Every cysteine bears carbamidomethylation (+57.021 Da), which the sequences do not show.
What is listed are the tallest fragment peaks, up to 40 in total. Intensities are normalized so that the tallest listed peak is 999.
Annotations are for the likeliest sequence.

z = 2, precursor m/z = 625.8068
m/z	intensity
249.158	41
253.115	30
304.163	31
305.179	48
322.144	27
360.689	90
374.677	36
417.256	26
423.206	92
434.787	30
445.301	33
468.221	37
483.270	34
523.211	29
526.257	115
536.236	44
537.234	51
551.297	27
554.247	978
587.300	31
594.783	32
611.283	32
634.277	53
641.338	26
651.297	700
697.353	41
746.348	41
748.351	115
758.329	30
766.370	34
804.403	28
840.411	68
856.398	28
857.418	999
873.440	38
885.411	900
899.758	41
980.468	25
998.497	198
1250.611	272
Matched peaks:
| m/z | ion |
|---|---|
| 253.12 | y2 |
| 697.35 | y6 |
| 423.21 | b3 |
| 554.25 | b4 |
| 651.30 | b5 |
| 748.35 | b6 |
| 374.68 | b6^2+ |
| 885.41 | b7 |
| 998.50 | b8 |
| 536.24 | b4-H2O |
| 634.28 | b5-NH3 |
| 980.47 | b8-H2O |
| 857.42 | a7 |
Rank 1: RHEMPPHIYA, probability 99%
Molecular formula: C56H83N17O14S
Theoretical neutral mass: 1249.6026 Da
Mass error: -2.8 ppm
Cleavages seen: 6 of 9
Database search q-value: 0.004
Order not shown by the fragments: R1-E3, Y9-A10

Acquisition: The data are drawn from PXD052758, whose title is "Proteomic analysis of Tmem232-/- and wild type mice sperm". The origin of the sample is Mus musculus. Sample conditions: material: sperm from caudal epididymis; time: 8 weeks old; multiplexed genotypes: Tmem232 knockout and wild type. Protease: trypsin. The instrument used was timsTOF Pro. Fragment peaks have been charge-reduced to 1+ wherever their charge could be determined.